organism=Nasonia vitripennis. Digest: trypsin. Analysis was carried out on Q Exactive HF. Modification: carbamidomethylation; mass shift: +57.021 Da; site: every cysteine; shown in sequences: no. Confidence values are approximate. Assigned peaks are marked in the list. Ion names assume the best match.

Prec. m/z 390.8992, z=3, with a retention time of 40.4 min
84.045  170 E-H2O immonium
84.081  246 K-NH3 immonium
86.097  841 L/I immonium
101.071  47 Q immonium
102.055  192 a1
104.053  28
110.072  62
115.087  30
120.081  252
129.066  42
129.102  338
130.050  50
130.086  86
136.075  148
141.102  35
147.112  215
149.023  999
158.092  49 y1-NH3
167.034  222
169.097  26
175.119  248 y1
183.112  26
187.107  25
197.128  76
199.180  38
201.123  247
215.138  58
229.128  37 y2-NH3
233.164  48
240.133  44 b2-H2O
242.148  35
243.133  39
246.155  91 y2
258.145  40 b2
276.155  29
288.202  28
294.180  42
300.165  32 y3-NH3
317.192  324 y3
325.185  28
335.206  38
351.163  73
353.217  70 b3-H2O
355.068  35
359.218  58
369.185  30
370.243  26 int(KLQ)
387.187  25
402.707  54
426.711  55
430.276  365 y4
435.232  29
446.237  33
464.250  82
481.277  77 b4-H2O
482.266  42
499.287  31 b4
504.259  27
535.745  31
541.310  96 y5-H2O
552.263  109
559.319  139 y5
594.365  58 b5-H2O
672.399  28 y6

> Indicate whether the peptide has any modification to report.
No, there is none to report.

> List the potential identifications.
* EKLQLEIAAR (confidence 0.99)

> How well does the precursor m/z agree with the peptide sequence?
Error -0.9 ppm vs. calculated m/z 390.8996.

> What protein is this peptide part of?
Moesin/ezrin/radixin homolog 1 (A0A7M7TEJ8), residues 361 to 370 (shared; other genes: 7).

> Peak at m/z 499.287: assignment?
m/z 499.287: b4, the first 4 residues (EKLQ), charge 1+.